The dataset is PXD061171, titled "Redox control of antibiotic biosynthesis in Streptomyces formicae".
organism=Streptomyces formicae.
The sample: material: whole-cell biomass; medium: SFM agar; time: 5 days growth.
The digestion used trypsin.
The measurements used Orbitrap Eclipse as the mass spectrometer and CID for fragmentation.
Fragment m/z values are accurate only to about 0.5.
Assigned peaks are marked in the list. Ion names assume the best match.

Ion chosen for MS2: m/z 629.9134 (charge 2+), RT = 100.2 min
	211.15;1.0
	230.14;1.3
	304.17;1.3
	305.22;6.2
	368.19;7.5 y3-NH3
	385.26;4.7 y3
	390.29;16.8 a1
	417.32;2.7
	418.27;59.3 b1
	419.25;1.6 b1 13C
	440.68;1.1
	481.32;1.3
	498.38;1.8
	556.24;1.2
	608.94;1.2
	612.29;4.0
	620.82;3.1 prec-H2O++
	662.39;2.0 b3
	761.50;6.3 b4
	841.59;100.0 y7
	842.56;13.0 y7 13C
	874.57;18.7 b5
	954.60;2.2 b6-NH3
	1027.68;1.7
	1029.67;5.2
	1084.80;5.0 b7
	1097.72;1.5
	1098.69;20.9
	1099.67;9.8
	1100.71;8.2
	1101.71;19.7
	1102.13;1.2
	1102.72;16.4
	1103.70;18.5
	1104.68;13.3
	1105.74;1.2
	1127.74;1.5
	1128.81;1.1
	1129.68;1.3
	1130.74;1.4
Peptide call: [TMTpro]-IPFVLPLR
Posterior probability: 99%
Also possible: -
Mods: a TMTpro tag on the N-terminus
Formula: C56[13C]7H104N12[15N]2O12
Calculated monoisotopic mass: 1257.8134 Da
Precursor error: -0.9 ppm
Share of listed intensity explained: 62%
Bond coverage: 5 of 7
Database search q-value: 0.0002
Organism: Streptomyces formicae